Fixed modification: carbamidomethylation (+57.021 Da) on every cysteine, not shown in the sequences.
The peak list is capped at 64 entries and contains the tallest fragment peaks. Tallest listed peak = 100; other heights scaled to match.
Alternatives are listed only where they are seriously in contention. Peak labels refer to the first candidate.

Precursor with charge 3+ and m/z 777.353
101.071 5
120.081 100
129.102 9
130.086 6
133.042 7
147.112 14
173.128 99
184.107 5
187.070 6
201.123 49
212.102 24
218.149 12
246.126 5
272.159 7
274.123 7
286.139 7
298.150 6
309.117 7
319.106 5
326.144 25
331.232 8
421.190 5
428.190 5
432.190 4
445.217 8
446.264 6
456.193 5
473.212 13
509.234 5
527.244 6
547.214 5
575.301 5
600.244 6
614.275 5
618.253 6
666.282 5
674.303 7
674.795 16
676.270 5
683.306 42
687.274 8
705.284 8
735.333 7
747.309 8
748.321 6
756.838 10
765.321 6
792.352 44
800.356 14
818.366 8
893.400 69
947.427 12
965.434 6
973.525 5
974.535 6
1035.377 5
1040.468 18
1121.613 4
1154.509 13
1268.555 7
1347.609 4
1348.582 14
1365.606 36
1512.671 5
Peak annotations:
147.112 → y1+
218.149 → y2+
331.232 → y3+
446.264 → y4+
575.301 → y5+
735.333 → y6+
792.352 → y7+
893.400 → y8+
1040.468 → y9+
1154.509 → y10+
1268.555 → y11+
1365.606 → y12+
683.306 → y12++
1512.671 → y13+
756.838 → y13++
201.123 → b2+
272.159 → b3+
705.284 → b7+
818.366 → b8+
965.434 → b9+
129.102 → y1-H2O+
130.086 → y1-NH3+
1348.582 → y12-NH3+
674.303 → y12-H2O++
674.795 → y12-NH3++
748.321 → y13-NH3++
527.244 → b6-H2O+
687.274 → b7-H2O+
800.356 → b8-H2O+
947.427 → b9-H2O+
173.128 → a2+
184.107 → internal-PN-CO
187.070 → internal-AD
212.102 → internal-PN
246.126 → internal-CL-CO
274.123 → internal-CL
286.139 → internal-VAD
319.106 → internal-GTC
326.144 → internal-PNN
421.190 → internal-CLF
432.190 → internal-GTCL
473.212 → internal-FPNN
120.081 → imm(F)
133.042 → imm(C(cam))
First choice: TVADGTCLFPNNFTGCEDLAK
How sure: secure
Modified residues: only the fixed ones
Explained intensity: 88%
Taxon: Marchantia polymorpha
Observed mass: 2329.037 Da

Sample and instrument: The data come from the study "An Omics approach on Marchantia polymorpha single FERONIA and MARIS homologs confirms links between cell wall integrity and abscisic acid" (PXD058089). The sample analysed here came from Marchantia polymorpha. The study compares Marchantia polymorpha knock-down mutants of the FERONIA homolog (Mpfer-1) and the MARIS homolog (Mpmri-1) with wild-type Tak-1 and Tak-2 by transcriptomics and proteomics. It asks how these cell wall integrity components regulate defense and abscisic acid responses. The sample: run type: fraction series; material: thallus with rhizoids; pooled conditions: Tak-1, Tak-2, Mpfer-1, Mpmri-1; extract: strong cation exchange fractionation; fraction: SCX fraction 5. Cleavage enzyme: trypsin. Instrument: Q Exactive Plus (fragmentation by HCD).